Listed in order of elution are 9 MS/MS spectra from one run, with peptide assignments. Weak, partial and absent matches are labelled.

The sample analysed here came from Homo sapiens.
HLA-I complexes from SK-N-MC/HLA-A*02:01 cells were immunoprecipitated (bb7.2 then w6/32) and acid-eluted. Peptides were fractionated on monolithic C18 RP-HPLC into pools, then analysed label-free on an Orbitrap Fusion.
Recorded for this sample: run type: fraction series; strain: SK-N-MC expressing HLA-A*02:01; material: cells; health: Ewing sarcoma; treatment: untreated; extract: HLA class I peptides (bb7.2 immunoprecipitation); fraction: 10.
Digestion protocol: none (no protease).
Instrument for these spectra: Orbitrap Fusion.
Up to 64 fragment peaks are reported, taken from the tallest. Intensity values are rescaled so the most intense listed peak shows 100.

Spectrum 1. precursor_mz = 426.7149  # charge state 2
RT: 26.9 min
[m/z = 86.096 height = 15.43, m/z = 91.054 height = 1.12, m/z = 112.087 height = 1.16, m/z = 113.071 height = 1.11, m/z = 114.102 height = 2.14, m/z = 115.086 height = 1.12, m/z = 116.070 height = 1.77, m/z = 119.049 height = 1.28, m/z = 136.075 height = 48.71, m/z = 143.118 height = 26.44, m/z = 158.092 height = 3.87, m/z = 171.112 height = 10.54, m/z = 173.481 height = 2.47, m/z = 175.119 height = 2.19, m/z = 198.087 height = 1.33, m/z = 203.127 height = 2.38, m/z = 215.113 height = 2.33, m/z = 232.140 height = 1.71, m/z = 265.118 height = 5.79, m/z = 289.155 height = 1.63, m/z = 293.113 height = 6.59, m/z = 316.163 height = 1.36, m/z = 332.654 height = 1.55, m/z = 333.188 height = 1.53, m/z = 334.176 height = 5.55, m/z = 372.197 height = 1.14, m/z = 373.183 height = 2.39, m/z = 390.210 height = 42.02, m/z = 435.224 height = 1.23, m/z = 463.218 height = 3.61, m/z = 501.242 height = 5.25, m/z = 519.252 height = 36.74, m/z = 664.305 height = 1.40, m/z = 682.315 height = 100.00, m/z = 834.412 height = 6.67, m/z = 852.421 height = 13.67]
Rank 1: GLYEGTGR
Estimated confidence: 0.98
Formula: C36H57N11O13; Mass error: +1.8 ppm
Fragment annotation:
m/z 682.315: y_6
m/z 136.075: Imm-Y
m/z 390.210: y_4
m/z 519.252: y_5
m/z 143.118: a_2
m/z 86.096: Imm-L/I
m/z 852.421: precursor
m/z 171.112: b_2
m/z 293.113: int(YE)
m/z 265.118: int(YE-28)
m/z 334.176: b_3
m/z 501.242: y_5-18
m/z 158.092: y_1-17
m/z 463.218: b_4
m/z 373.183: y_4-17
m/z 215.113: y_2-17
m/z 175.119: y_1
m/z 232.140: y_2
m/z 332.654: y_6-18^2+
m/z 333.188: y_3
m/z 664.305: y_6-18
m/z 316.163: b_3-18
m/z 435.224: a_4
m/z 112.087: Imm-R-17
m/z 372.197: y_4-18

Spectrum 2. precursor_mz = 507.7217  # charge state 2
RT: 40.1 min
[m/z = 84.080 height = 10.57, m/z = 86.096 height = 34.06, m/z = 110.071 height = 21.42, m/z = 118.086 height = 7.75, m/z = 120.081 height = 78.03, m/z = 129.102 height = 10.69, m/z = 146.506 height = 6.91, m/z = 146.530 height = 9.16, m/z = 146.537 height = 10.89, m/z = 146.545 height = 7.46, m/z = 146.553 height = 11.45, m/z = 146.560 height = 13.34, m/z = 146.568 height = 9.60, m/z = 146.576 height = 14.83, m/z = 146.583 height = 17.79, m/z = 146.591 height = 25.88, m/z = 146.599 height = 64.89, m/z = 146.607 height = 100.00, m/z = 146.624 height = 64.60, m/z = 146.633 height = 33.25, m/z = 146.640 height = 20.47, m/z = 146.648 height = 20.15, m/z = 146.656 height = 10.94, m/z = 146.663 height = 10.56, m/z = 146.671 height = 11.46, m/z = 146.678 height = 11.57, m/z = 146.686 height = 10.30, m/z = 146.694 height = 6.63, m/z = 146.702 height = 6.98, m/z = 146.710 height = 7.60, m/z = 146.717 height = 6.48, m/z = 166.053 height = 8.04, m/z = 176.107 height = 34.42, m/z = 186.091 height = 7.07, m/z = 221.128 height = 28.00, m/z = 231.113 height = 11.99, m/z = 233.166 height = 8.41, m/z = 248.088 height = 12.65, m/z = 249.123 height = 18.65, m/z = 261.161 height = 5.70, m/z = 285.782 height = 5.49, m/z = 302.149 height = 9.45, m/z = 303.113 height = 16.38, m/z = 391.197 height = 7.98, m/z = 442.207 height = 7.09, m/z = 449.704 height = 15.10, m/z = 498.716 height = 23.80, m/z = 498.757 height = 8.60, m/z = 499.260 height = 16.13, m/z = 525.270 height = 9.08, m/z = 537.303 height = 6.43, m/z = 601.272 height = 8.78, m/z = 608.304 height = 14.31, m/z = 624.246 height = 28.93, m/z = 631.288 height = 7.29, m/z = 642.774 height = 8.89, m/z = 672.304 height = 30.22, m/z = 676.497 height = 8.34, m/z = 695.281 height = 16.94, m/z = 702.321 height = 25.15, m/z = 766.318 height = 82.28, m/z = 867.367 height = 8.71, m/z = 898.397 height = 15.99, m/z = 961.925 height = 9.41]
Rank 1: FTAASSFHM[Oxidation]
Estimated confidence: 0.98
Formula: C45H63N11O14S; Mass error: +1.2 ppm
Fragment annotation:
m/z 766.318: y_7
m/z 120.081: Imm-F
m/z 624.246: y_5
m/z 221.128: a_2
m/z 702.321: y_7-64
m/z 498.716: precursor-18^2+
m/z 110.071: Imm-H
m/z 249.123: b_2
m/z 695.281: y_6
m/z 303.113: y_2
m/z 231.113: b_2-18
m/z 302.149: b_3-18
m/z 867.367: y_8
m/z 166.053: y_1
m/z 391.197: b_4
m/z 631.288: y_6-64

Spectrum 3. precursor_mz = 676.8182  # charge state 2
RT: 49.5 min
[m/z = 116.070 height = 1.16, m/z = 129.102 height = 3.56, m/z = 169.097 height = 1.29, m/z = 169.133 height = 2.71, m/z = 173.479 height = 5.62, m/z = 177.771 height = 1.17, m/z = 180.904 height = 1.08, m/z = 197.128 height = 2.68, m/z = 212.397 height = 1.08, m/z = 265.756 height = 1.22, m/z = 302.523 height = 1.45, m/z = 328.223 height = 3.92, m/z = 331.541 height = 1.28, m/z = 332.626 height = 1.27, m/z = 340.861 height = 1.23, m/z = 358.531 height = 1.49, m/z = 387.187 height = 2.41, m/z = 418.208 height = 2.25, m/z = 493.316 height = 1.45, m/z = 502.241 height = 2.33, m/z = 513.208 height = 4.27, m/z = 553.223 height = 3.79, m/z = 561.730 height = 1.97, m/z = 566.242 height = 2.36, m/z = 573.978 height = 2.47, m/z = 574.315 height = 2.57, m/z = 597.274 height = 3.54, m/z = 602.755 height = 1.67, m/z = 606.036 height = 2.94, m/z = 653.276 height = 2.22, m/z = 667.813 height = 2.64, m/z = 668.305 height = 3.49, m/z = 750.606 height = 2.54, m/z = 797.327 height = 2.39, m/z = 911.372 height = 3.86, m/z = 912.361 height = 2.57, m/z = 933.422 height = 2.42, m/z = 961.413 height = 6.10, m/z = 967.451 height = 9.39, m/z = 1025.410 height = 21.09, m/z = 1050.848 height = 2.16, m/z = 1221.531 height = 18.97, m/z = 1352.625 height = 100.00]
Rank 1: RM[Oxidation]FDSSGNNPVL
Estimated confidence: 0.98
Formula: C56H89N17O20S; Mass error: +2.1 ppm
Fragment annotation:
m/z 1352.625: precursor
m/z 1025.410: b_9
m/z 1221.531: b_11
m/z 961.413: b_9-64
m/z 513.208: b_9^2+
m/z 328.223: y_3
m/z 911.372: b_8
m/z 553.223: b_10-17^2+
m/z 668.305: precursor-17^2+
m/z 667.813: precursor-18^2+
m/z 797.327: b_7
m/z 566.242: b_4
m/z 502.241: b_4-64
m/z 653.276: b_5
m/z 561.730: b_10^2+
m/z 602.755: b_11-17^2+

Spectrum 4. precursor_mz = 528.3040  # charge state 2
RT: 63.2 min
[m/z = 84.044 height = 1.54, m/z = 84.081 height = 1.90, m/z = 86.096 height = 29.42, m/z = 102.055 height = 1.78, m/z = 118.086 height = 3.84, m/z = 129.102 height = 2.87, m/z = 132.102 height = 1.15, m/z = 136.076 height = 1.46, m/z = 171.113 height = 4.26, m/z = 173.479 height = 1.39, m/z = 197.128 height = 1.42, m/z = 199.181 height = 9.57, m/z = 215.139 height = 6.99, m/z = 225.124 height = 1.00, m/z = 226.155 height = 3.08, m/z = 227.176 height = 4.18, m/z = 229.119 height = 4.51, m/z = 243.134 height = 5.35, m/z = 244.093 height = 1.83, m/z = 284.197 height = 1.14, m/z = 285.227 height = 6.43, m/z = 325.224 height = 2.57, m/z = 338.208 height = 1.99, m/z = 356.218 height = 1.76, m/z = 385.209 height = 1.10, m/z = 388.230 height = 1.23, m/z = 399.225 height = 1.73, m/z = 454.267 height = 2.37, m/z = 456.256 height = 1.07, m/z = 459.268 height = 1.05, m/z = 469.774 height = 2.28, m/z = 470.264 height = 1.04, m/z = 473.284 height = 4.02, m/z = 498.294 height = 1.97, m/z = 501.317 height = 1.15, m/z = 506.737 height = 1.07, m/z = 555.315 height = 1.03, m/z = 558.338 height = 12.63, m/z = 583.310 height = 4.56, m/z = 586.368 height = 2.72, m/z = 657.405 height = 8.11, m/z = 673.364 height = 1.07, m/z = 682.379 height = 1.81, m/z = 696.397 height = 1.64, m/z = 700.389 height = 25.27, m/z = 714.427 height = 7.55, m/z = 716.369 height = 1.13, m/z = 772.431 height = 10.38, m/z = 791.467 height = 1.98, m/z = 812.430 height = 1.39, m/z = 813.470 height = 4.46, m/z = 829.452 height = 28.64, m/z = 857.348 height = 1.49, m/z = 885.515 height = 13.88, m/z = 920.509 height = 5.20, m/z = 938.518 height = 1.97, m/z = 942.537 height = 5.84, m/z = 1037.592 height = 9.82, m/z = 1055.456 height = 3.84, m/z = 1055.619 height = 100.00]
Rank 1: ELLPKVEEV
Estimated confidence: 0.70
Not ruled out: anything else (0.30)
Fragment annotation:
m/z 86.096: Imm-L/I
m/z 700.389: y_6
m/z 215.139: a_2
m/z 243.134: b_2
m/z 920.509: b_8-18
m/z 583.310: int(PKVEE)
m/z 229.119: y_2-18
m/z 813.470: y_7
m/z 118.086: y_1
m/z 325.224: int(PKV)
m/z 454.267: int(PKVE)
m/z 338.208: b_3-18
m/z 791.467: b_7-18
m/z 938.518: b_8
m/z 84.081: Imm-K-17
m/z 682.379: y_6-18
m/z 102.055: a_1
m/z 356.218: b_3
m/z 84.044: Imm-E-18
m/z 225.124: b_2-18

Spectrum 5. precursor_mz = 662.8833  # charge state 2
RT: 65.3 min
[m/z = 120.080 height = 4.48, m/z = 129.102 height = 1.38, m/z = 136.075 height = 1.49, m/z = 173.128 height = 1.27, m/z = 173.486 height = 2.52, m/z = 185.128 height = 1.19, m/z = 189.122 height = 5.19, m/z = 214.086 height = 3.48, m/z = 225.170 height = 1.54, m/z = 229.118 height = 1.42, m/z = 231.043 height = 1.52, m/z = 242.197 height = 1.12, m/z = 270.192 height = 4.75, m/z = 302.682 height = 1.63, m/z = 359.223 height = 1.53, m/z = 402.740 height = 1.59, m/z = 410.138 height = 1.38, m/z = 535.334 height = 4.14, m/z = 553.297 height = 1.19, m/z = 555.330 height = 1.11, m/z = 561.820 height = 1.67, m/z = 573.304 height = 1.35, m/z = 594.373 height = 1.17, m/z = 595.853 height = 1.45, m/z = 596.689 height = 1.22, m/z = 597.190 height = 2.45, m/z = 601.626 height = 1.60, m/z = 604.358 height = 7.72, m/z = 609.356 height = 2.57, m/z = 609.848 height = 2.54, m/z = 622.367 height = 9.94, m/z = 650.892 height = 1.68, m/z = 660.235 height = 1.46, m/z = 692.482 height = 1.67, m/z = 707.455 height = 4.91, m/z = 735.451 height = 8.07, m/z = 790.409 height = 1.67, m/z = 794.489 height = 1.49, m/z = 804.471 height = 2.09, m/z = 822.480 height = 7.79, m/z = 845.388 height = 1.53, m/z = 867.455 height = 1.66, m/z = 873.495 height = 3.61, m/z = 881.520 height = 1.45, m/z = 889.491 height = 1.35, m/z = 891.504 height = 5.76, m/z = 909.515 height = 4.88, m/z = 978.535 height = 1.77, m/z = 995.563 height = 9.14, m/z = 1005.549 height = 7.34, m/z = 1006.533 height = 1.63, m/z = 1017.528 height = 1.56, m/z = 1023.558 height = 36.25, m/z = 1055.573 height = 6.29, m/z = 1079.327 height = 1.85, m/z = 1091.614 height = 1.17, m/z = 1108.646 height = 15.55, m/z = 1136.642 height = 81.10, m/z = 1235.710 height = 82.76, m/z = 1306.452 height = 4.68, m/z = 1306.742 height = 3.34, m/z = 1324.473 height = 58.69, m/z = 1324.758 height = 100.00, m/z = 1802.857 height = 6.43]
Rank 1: no confident match

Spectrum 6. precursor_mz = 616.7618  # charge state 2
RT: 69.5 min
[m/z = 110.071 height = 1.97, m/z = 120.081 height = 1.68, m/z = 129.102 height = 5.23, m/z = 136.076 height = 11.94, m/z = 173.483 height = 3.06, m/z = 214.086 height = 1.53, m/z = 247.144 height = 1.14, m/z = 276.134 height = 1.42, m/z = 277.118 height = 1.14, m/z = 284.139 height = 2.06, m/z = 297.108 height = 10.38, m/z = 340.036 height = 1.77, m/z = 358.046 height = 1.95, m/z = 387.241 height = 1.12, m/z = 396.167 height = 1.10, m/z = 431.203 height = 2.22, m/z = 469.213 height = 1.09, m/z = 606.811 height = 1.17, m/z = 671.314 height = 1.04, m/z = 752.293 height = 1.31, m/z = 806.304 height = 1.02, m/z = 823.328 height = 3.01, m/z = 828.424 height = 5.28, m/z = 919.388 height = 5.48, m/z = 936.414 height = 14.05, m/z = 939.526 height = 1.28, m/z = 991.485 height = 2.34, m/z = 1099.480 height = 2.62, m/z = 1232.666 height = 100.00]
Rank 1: FM[Oxidation]VDNEAIYD
Estimated confidence: 0.90
Formula: C54H77N11O20S; Mass error: +1.9 ppm
Fragment annotation:
m/z 936.414: b_8
m/z 136.076: Imm-Y
m/z 297.108: y_2
m/z 919.388: b_8-17
m/z 823.328: b_7
m/z 1099.480: b_9
m/z 120.081: Imm-F
m/z 752.293: b_6
m/z 806.304: b_7-17

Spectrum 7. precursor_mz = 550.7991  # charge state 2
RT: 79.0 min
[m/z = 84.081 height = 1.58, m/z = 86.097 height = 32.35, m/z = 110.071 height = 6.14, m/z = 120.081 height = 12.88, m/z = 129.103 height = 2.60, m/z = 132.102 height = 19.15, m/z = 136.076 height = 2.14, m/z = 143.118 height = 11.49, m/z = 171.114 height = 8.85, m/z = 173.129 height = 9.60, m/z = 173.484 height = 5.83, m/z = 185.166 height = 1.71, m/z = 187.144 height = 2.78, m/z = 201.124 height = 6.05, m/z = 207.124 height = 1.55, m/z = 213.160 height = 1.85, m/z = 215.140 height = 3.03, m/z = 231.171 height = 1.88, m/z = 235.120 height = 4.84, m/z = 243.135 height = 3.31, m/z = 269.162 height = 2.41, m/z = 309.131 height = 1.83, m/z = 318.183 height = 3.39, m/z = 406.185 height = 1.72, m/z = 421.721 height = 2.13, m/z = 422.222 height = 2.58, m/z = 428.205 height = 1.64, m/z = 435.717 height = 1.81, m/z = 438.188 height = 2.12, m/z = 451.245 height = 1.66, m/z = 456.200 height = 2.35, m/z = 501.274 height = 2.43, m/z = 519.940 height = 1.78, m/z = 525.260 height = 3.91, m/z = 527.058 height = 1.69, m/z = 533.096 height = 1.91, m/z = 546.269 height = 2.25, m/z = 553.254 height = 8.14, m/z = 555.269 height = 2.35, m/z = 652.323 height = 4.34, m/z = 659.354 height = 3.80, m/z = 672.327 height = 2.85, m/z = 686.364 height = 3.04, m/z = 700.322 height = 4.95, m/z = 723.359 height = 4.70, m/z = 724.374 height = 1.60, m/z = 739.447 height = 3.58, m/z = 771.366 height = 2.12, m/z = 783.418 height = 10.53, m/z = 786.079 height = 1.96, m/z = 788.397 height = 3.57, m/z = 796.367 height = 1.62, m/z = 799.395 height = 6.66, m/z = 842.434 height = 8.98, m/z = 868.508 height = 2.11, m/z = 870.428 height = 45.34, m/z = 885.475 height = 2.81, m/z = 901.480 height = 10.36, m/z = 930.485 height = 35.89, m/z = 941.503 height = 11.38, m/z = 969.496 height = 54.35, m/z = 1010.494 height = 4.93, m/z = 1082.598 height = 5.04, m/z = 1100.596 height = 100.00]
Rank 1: AVFPHGGGFVL
Estimated confidence: 0.95
Formula: C54H77N13O12; Mass error: +2.0 ppm
Fragment annotation:
m/z 1100.596: precursor
m/z 969.496: b_10
m/z 870.428: b_9
m/z 930.485: y_9
m/z 86.097: Imm-L/I
m/z 132.102: y_1
m/z 120.081: Imm-F
m/z 143.118: a_2
m/z 941.503: a_10
m/z 783.418: y_8
m/z 842.434: a_9
m/z 171.114: b_2
m/z 553.254: int(PHGGGF)
m/z 110.071: Imm-H
m/z 235.120: int(PH)
m/z 723.359: b_8
m/z 318.183: b_3
m/z 686.364: y_7
m/z 231.171: y_2
m/z 213.160: y_2-18
m/z 309.131: int(HGGG)
m/z 435.717: b_9^2+
m/z 406.185: int(PHGGG)
m/z 207.124: int(PH-28)

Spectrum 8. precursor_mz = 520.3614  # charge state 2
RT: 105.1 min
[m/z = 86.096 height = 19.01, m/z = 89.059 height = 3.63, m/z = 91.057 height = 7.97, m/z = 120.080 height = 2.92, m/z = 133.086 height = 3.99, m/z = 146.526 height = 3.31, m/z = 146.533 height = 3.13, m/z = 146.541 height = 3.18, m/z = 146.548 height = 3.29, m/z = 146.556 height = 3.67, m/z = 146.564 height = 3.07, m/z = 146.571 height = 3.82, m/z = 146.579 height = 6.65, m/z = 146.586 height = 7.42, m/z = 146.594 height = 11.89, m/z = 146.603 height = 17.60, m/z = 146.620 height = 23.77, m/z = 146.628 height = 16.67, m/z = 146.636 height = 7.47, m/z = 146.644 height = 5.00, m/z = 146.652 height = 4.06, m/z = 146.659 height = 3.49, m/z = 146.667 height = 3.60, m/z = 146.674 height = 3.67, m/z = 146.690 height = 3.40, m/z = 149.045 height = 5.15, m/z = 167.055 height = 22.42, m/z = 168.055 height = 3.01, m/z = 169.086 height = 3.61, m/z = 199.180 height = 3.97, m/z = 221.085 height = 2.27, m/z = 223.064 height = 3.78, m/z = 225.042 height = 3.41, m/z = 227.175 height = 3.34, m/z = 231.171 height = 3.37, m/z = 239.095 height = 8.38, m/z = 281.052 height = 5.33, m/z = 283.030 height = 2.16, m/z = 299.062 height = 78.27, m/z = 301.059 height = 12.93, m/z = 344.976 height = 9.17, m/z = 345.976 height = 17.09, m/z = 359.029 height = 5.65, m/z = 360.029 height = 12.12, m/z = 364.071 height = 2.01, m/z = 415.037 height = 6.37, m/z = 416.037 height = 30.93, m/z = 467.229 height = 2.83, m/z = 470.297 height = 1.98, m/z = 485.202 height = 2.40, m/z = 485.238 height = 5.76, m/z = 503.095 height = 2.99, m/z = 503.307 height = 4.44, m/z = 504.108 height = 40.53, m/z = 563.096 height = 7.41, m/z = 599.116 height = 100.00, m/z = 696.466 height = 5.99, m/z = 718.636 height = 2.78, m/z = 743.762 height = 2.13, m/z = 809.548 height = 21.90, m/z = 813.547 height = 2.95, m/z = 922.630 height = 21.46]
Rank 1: LLDKLILLV
Estimated confidence: 0.60
Not ruled out: anything else (0.40)
Fragment annotation:
m/z 809.548: b_7
m/z 922.630: b_8
m/z 86.096: Imm-L/I
m/z 696.466: b_6
m/z 199.180: a_2
m/z 231.171: y_2
m/z 227.175: b_2
m/z 813.547: y_7
m/z 470.297: b_4

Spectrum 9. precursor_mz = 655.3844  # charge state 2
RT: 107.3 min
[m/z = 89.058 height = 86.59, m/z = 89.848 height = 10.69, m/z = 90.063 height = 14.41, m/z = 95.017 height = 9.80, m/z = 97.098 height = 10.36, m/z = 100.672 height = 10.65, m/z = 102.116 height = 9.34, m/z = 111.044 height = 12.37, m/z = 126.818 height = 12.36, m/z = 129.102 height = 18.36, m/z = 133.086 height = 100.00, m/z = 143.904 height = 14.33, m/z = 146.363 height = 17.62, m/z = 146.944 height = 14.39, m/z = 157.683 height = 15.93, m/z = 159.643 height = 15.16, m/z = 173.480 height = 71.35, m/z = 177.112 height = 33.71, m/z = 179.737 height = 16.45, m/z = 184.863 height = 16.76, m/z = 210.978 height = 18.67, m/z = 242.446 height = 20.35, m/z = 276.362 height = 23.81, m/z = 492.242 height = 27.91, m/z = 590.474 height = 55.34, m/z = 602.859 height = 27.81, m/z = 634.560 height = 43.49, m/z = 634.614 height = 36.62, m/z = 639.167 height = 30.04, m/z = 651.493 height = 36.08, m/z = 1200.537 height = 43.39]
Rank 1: no reliable match